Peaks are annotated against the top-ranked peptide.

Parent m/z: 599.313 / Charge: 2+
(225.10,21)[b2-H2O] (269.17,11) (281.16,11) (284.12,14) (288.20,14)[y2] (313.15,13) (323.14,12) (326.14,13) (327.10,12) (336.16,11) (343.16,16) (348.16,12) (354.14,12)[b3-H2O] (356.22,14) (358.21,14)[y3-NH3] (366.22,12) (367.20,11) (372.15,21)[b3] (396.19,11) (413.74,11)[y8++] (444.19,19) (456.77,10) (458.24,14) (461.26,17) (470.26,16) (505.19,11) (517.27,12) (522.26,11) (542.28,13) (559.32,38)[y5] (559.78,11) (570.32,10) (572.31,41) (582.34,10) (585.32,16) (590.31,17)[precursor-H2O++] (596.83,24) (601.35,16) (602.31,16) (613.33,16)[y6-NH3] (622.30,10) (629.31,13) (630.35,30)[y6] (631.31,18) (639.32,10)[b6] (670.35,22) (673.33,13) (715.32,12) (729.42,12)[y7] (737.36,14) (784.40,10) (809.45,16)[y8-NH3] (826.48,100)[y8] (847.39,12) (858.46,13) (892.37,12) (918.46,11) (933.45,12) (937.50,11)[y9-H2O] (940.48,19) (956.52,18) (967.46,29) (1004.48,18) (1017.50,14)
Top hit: QNEPVAPSSLR (99%)
Elemental formula: C50H84N16O18
Cleavages seen: 5 of 10

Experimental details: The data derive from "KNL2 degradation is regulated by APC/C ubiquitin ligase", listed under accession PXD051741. Species: Arabidopsis thaliana. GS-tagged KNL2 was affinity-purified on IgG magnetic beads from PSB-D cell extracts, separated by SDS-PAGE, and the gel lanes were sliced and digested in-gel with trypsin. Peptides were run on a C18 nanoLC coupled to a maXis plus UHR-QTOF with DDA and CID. Sample conditions: extract: IgG bead affinity purification, in-gel tryptic digest. Cleaved with trypsin. The mass spectrometer used for acquisition was maXis.